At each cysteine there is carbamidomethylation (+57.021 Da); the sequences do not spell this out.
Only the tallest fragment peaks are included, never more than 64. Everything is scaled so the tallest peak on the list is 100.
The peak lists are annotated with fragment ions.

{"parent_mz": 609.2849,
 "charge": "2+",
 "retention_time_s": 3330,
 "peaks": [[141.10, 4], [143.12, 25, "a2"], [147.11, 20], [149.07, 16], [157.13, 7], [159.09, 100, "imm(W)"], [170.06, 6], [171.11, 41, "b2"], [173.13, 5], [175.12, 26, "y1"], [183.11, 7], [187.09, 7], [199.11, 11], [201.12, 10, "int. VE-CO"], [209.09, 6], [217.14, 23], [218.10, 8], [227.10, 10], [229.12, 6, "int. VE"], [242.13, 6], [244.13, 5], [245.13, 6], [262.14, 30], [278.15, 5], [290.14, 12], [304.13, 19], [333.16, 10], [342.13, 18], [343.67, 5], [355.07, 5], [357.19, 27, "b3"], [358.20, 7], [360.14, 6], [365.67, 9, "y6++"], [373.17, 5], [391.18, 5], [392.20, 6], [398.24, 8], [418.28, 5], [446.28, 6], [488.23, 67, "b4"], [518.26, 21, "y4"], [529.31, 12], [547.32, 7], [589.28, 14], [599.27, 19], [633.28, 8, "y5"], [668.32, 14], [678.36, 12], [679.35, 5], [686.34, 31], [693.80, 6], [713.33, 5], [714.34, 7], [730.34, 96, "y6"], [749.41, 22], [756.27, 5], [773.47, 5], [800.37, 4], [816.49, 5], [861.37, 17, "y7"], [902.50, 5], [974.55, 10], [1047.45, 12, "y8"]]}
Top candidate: AVWMPDVEN(+0.98)R
Confidence in the match: strong, 95%
Modified residues: deamidation on N9 | Formula: C53H80N14O17S | Calculated mass: 1216.5547 Da | Precursor error: +0.5 ppm | Share of listed intensity explained: 49% | Bond coverage: 6 of 9 | Neutral mass: 1216.555 Da

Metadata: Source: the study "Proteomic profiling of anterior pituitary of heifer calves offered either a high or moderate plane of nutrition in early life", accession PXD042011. Sample organism: Bos taurus. Conditions of this sample: material: anterior pituitary; treatment: high plane of nutrition; time: 21 weeks of age. The sample was digested using trypsin. Mass spectrometer: Q Exactive HF. Fragmentation method: HCD.